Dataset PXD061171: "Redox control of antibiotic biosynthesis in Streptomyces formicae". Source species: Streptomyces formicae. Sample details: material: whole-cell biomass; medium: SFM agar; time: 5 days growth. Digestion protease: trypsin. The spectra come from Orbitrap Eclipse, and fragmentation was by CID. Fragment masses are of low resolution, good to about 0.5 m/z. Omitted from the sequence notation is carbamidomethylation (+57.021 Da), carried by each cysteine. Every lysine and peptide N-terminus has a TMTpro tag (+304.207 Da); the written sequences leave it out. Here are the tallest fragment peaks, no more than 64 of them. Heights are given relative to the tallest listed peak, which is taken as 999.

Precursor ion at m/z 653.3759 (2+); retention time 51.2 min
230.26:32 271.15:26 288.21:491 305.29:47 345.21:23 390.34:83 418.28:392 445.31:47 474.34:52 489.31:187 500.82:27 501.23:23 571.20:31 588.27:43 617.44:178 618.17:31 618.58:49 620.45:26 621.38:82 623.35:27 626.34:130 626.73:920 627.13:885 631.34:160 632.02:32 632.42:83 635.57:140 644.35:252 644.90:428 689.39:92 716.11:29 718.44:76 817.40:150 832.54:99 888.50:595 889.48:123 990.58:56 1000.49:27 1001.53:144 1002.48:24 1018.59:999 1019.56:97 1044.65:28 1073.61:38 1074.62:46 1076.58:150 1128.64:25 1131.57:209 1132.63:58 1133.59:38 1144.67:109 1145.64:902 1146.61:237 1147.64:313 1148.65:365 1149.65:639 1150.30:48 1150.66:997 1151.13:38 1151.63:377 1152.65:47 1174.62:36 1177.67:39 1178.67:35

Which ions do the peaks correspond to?
271.15,y2-17
288.21,y2
345.21,y6(2+)
390.34,a1
418.28,b1
474.34,y4
489.31,b2
571.20,y5-17
588.27,y5
617.44,b3
644.35,p-18(2+)
689.39,y6
718.44,b4
817.40,y7
832.54,b5
888.50,y8
990.58,a7
1000.49,b7-18
1001.53,b7-17
1002.48,b7-17+i
1018.59,b7
1019.56,b7+i
1131.57,b8
1132.63,b8+i

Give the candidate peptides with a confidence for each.
LAQTNGELR
Posterior probability: 0.99

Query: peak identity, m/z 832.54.
m/z 832.54: b5, the first 5 residues (LAQTN), charge 1+.

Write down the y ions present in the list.
y2, y4, y5, y6, y7 and y8.